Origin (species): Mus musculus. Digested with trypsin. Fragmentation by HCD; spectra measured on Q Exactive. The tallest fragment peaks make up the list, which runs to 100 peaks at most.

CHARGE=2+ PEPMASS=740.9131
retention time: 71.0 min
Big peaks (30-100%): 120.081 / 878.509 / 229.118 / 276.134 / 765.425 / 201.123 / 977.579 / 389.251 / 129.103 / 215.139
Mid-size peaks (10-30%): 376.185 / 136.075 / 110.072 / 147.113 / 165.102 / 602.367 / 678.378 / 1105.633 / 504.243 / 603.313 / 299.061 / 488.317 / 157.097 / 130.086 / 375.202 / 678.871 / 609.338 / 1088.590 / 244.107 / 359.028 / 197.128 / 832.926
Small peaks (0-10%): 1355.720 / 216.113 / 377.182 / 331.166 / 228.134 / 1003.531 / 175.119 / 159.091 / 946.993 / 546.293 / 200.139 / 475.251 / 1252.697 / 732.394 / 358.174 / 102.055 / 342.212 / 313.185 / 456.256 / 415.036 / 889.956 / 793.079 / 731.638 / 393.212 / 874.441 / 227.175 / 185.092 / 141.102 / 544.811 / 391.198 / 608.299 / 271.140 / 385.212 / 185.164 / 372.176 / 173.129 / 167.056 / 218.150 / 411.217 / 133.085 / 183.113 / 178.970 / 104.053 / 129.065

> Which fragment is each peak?
* 120.081 = immonium F
* 129.103 = y1-H2O
* 130.086 = y1-NH3
* 136.075 = immonium Y
* 147.113 = y1
* 200.139 = int. QV-CO
* 201.123 = a2
* 228.134 = int. QV
* 229.118 = b2
* 276.134 = int. FQ
* 342.212 = int. VK(+114.04)
* 358.174 = b3-H2O
* 375.202 = int. FQV
* 376.185 = b3
* 377.182 = int. YNV
* 389.251 = y2
* 391.198 = int. IYN
* 456.256 = int. NVK(+114.04)
* 488.317 = y3
* 504.243 = b4
* 544.811 = y8-NH3^2+
* 602.367 = y4
* 603.313 = b5
* 732.394 = precursor-NH3^2+
* 765.425 = y5
* 878.509 = y6
* 977.579 = y7
* 1105.633 = y8
* 1252.697 = y9

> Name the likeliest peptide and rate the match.
DLFQVIYNVK(+114.04)K
Probability correct: 99%